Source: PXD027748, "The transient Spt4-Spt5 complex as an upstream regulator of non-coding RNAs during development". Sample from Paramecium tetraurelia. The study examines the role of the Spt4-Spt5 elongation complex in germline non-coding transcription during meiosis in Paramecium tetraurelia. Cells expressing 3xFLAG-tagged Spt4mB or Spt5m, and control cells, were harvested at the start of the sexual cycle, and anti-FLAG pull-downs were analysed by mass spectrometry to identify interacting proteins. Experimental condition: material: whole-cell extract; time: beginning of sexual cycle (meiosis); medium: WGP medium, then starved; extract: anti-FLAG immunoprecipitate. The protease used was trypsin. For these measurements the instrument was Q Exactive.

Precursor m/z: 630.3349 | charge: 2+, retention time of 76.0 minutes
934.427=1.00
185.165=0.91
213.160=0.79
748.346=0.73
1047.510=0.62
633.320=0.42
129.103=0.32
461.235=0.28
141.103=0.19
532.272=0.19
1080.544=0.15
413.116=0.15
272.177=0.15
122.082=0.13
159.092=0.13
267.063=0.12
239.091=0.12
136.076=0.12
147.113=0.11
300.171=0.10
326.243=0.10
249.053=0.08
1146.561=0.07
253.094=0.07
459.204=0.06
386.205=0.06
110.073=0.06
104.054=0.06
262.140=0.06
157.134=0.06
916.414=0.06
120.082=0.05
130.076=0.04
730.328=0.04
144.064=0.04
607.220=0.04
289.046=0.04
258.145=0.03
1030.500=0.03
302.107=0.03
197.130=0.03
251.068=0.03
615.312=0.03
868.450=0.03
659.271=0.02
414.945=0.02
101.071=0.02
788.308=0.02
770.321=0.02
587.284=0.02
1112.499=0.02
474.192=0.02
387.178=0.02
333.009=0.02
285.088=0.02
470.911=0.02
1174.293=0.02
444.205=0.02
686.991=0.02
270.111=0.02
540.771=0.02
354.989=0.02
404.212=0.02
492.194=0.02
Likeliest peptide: LVIWDTAGQEK
How sure: 99%
Could also be: n/a
Modifications: none; Calculated monoisotopic mass: 1258.6558 Da; Error: -0.4 ppm; Cleavages seen: 8 of 10; Protein's organism: Paramecium tetraurelia; Neutral mass: 1258.655 Da; Order not shown by the fragments: L1-V2, Q9-E10
Fragment assignments:
m/z 101.07: Q immonium
m/z 129.10: y1-18
m/z 147.11: y1
m/z 159.09: W immonium
m/z 185.17: a2
m/z 213.16: b2
m/z 258.15: y2-18
m/z 272.18: int. IW-28
m/z 300.17: int. IW
m/z 326.24: b3
m/z 386.21: y3-18
m/z 404.21: y3
m/z 444.21: y4-17
m/z 459.20: y8-17^2
m/z 461.24: y4
m/z 532.27: y5
m/z 615.31: y6-18
m/z 633.32: y6
m/z 748.35: y7
m/z 916.41: y8-18
m/z 934.43: y8
m/z 1047.51: y9